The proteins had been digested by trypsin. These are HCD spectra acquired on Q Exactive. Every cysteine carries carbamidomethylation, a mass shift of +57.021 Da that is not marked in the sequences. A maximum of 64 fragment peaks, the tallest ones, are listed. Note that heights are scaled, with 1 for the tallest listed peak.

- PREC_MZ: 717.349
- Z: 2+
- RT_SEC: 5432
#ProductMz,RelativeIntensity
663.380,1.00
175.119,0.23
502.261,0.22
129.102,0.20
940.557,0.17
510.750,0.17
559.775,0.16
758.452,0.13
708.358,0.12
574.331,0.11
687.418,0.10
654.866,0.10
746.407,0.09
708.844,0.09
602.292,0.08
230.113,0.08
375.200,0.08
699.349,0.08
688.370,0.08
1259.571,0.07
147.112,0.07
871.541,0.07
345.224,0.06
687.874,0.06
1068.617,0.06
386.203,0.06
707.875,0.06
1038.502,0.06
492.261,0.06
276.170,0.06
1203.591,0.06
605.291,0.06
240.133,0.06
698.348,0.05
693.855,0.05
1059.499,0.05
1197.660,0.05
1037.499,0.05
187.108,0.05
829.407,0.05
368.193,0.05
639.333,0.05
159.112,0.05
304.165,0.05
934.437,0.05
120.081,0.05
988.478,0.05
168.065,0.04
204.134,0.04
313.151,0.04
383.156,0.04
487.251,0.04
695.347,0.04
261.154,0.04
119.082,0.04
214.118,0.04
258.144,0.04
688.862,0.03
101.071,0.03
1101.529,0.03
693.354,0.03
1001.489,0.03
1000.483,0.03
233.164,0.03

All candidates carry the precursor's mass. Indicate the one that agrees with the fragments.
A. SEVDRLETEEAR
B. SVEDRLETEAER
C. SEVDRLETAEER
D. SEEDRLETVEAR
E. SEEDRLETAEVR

Answer: B (SVEDRLETEAER). Looking at matched b and y ions, we get 8 for A, 10 for B, 8 for C, 4 for D and 2 for E.

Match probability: 0.99
Peak labels:
ion	m/z
a2	159.112
y1	175.119
b2	187.108
y2	304.165
y3	375.200
y8^2+	502.261
y9^2+	559.775
y5	605.291
p-17^2+	708.844
b7	829.407
b9	1059.499
y9-17	1101.529
b11	1259.571